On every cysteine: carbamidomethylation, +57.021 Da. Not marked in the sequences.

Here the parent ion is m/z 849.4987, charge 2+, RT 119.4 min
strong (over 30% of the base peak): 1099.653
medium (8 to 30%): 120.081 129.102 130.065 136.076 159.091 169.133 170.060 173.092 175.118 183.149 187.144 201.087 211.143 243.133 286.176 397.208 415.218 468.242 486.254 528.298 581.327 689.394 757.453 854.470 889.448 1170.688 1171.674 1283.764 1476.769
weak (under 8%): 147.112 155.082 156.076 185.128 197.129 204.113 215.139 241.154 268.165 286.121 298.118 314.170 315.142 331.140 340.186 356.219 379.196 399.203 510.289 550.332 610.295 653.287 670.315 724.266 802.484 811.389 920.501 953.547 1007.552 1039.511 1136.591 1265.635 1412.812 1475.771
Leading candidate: TALELAPSLLGCLLVK 99%
Molecular formula: C77H136N18O22S | Share of listed intensity explained: 49% | Protein: Putative 3-methyladenine DNA glycosylase (BATR1942_17265, A0ABM5M2I8) | Organism: Bacillus atrophaeus | Measured neutral mass: 1696.983 Da
Fragment annotation: 147.112 [y(1) +K], 689.394 [y(6)], 802.484 [y(7) +L], 1099.653 [y(10) +PSL], 550.332 [y(10)^2], 1170.688 [y(11) +A], 1283.764 [y(12) +L], 1412.812 [y(13) +E], 173.092 [b(2) +TA], 286.176 [b(3) +L], 415.218 [b(4) +E], 528.298 [b(5) +L], 129.102 [y(1)-18], 155.082 [b(2)-18], 268.165 [b(3)-18], 397.208 [b(4)-18], 510.289 [b(5)-18], 581.327 [b(6)-18], 185.128 [internal AL], 215.139 [internal LE-28], 243.133 [internal LE], 314.170 [internal ALE], 331.140 [internal LGC], 356.219 [internal LEL]

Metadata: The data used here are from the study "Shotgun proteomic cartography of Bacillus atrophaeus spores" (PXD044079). The material is from Bacillus atrophaeus ATCC 9372. The peptides result from digestion with trypsin. The instrument in this experiment was Q Exactive HF.